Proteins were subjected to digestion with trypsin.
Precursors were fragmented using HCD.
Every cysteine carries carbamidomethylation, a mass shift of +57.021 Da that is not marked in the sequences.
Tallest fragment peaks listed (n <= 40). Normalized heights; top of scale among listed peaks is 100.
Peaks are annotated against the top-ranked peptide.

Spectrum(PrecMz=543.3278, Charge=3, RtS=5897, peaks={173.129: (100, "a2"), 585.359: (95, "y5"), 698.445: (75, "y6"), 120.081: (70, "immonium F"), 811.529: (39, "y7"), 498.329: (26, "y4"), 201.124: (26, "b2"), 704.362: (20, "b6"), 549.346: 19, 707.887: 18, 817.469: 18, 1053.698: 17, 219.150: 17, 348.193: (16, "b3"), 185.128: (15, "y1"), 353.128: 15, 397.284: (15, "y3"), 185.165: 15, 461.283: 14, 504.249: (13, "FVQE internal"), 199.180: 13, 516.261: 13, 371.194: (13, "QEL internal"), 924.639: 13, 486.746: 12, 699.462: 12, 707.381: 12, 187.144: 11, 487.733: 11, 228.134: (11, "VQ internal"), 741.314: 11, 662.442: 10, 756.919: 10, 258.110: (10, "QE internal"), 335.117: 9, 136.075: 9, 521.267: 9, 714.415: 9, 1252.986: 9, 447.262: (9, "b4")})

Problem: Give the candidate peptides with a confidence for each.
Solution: SLFVQELLLSTLVR[Label:13C(6)15N(4)] - near certain

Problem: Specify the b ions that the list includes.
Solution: b2, b3, b4 and b6.